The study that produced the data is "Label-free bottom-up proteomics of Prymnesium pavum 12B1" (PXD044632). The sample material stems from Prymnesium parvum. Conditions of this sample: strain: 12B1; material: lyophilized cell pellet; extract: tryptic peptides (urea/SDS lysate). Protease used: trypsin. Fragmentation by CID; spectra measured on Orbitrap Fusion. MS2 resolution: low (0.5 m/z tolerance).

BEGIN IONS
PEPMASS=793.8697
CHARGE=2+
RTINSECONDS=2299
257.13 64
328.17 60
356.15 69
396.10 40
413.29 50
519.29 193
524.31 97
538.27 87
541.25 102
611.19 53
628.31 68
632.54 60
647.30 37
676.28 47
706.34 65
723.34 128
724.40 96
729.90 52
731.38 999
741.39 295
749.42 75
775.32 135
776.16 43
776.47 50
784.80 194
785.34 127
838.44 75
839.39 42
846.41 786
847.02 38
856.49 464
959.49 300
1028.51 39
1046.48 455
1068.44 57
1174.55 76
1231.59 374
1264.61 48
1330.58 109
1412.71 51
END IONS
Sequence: AGQVGQSIDPDSQER 99%
Theoretical neutral mass: 1585.7332 Da; Share of listed intensity explained: 86%; Protein match: Coatomer subunit beta (AB1Y20_001999, A0AB34JA88); Protein positions: 585-599; Protein's organism: Prymnesium parvum; Observed mass: 1585.725 Da; Stretches of unproven order: A1-G2, P10-D11, S12-E14
Assignments:
| m/z | ion |
|---|---|
| 519.29 | y4 |
| 731.38 | y6 |
| 846.41 | y7 |
| 959.49 | y8 |
| 1046.48 | y9 |
| 1174.55 | y10 |
| 1231.59 | y11 |
| 1330.58 | y12 |
| 729.90 | y13 2+ |
| 257.13 | b3 |
| 356.15 | b4 |
| 413.29 | b5 |
| 541.25 | b6 |
| 628.31 | b7 |
| 741.39 | b8 |
| 856.49 | b9 |
| 1068.44 | b11 |
| 1412.71 | b14 |
| 1028.51 | y9-H2O |
| 749.42 | y14-H2O 2+ |
| 396.10 | b5-NH3 |
| 524.31 | b6-NH3 |
| 611.19 | b7-NH3 |
| 723.34 | b8-H2O |
| 838.44 | b9-H2O |
| 328.17 | a4 |
| 784.80 | parent-H2O 2+ |